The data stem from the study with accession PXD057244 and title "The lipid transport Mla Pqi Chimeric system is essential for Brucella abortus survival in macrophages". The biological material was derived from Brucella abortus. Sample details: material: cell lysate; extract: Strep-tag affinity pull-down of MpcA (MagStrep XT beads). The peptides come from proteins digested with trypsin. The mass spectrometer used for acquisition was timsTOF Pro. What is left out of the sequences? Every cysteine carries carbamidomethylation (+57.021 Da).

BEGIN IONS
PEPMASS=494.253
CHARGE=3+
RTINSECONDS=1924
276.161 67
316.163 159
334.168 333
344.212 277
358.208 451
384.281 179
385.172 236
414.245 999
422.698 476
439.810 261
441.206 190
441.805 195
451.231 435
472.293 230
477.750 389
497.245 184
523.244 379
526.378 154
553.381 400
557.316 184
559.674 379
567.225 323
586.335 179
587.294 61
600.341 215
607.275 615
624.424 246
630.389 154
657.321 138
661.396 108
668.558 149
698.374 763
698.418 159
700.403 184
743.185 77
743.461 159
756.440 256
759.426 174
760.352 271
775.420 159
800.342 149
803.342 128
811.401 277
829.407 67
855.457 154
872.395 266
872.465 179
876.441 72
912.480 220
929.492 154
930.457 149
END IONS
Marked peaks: {"y4": 414.245, "y5^2 +H": 276.161, "y6 +F": 698.374, "y7 +M": 829.407, "y9^2 +DT": 523.244, "b9": 930.457}
Peptide: GPLPADTMFHAPAR
Reliability: 0.90
Elemental formula: C66H101N19O18S | Monoisotopic mass: 1479.7293 Da | Matched intensity: 19% | Bonds covered: 5 of 13 | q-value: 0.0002 | Source protein: 4-hydroxythreonine-4-phosphate dehydrogenase (pdxA, Q57E57) | Protein's organism: Brucella abortus